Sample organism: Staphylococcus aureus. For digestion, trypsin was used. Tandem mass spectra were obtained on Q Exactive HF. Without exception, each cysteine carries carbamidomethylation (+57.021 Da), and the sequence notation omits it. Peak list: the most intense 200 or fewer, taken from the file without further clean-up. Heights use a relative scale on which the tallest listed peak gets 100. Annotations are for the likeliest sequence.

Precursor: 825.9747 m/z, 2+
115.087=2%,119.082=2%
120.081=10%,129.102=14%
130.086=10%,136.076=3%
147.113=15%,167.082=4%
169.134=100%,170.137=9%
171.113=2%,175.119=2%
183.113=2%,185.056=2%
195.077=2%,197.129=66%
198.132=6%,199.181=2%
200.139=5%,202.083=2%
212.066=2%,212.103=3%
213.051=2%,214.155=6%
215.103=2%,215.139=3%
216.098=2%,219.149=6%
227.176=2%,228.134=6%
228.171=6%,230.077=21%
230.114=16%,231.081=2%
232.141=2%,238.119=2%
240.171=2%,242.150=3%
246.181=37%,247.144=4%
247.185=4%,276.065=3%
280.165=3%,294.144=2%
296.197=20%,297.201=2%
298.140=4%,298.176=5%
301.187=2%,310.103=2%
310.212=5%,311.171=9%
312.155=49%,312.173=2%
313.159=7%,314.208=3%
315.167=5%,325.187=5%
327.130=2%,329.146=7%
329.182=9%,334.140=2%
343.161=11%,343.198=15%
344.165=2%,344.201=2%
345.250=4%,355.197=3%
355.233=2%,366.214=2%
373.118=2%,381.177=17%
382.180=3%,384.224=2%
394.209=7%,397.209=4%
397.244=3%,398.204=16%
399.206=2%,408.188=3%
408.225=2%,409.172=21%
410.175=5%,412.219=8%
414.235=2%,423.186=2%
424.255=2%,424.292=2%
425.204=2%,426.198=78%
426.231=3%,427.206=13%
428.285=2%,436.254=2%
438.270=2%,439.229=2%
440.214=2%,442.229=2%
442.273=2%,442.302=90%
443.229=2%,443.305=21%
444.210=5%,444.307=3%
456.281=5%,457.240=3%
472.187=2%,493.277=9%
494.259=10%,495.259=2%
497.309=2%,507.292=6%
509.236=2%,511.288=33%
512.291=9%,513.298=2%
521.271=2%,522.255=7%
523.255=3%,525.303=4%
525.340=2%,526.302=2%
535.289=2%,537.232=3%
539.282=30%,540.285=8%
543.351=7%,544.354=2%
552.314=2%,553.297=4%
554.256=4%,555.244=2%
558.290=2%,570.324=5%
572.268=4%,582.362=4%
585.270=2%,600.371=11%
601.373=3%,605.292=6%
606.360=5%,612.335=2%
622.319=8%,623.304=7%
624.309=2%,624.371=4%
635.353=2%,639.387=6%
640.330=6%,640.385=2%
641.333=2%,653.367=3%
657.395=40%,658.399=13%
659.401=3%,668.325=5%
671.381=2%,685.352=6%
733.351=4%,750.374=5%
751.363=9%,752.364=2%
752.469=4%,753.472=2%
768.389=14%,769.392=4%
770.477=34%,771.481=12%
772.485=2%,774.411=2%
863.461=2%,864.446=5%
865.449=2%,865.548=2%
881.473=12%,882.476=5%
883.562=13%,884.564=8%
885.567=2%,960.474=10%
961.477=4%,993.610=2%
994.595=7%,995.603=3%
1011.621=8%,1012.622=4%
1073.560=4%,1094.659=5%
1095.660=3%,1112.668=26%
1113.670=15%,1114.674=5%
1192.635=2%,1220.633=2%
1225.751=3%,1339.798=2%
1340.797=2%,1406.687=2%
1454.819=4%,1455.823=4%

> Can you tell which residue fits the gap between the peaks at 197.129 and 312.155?
Subtraction gives 115.026, which matches the residue mass of aspartate (D) (115.027).

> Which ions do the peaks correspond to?
147.113 y1 +K, 246.181 y2 +V, 345.250 y3 +V, 442.302 y4 +P, 543.351 y5 +T, 600.371 y6 +G, 657.395 y7 +G, 770.477 y8 +I, 883.562 y9 +I, 1011.621 y10 +Q, 1112.668 y11 +T, 1225.751 y12 +I, 1339.798 y13 +N, 1454.819 y14 +D, 197.129 b2 +PV, 312.155 b3 +D, 426.198 b4 +N, 539.282 b5 +I, 640.330 b6 +T, 768.389 b7 +Q, 881.473 b8 +I, 129.102 y1-H2O, 130.086 y1-NH3, 228.171 y2-H2O, 424.292 y4-H2O, 525.340 y5-H2O, 582.362 y6-H2O, 639.387 y7-H2O, 752.469 y8-H2O, 865.548 y9-H2O, 993.610 y10-H2O, 994.595 y10-NH3, 497.309 y10-H2O(2+), 1094.659 y11-H2O, 294.144 b3-H2O, 408.188 b4-H2O, 409.172 b4-NH3, 521.271 b5-H2O, 522.255 b5-NH3, 622.319 b6-H2O, 623.304 b6-NH3, 750.374 b7-H2O, 751.363 b7-NH3, 863.461 b8-H2O, 864.446 b8-NH3, 169.134 a2, 398.204 a4, 511.288 a5, 612.335 a6, 171.113 int(IG), 199.181 int(II-CO), 200.139 int(NI-CO), 202.083 int(DN-CO), 212.103 int(TQ-H2O), 214.155 int(QI-CO), 215.103 int(VD), 215.139 int(IT), 216.098 int(GGT), 227.176 int(II), 228.134 int(NI), 230.077 int(DN), 230.114 int(TQ), 242.150 int(QI), 280.165 int(TPV-H2O), 296.197 int(PVV), 298.176 int(TPV), 311.171 int(NIT-H2O), 325.187 int(ITQ-H2O), 329.146 int(VDN), 329.182 int(NIT), 343.161 int(DNI), 343.198 int(ITQ), 355.197 int(GTPV), 355.233 int(QII), 397.244 int(TPVV), 442.229 int(VDNI), 444.210 int(DNIT), 456.281 int(ITQI), 457.240 int(NITQ), 170.137 a2 M+1, 198.132 b2 M+1, 231.081 int(DN) M+1, 247.185 y2 M+1, 297.201 int(PVV) M+1, 312.173 int(NIT-H2O) M+1, 313.159 b3 M+1, 344.165 int(DNI) M+1, 344.201 int(ITQ) M+1, 399.206 a4 M+1, 410.175 b4-NH3 M+1, 427.206 b4 M+1, 443.305 y4 M+1, 444.307 y4 M+2, 512.291 a5 M+1, 513.298 a5 M+2, 523.255 b5-NH3 M+1, 540.285 b5 M+1, 544.354 y5 M+1, 601.373 y6 M+1, 624.309 b6-NH3 M+1, 640.385 y7-H2O M+1, 641.333 b6 M+1, 658.399 y7 M+1, 659.401 y7 M+2, 752.364 b7-NH3 M+1, 753.472 y8-H2O M+1, 769.392 b7 M+1, 771.481 y8 M+1, 772.485 y8 M+2, 865.449 b8-NH3 M+1, 882.476 b8 M+1, 884.564 y9 M+1, 885.567 y9 M+2, 995.603 y10-NH3 M+1, 1012.622 y10 M+1, 1095.660 y11-H2O M+1, 1113.670 y11 M+1, 1114.674 y11 M+2, 1340.797 y13 M+1, 1455.823 y14 M+1

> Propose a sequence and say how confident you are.
PVDNITQIIGGTPVVK - 0.99

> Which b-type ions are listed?
b2, b3, b4, b5, b6, b7 and b8.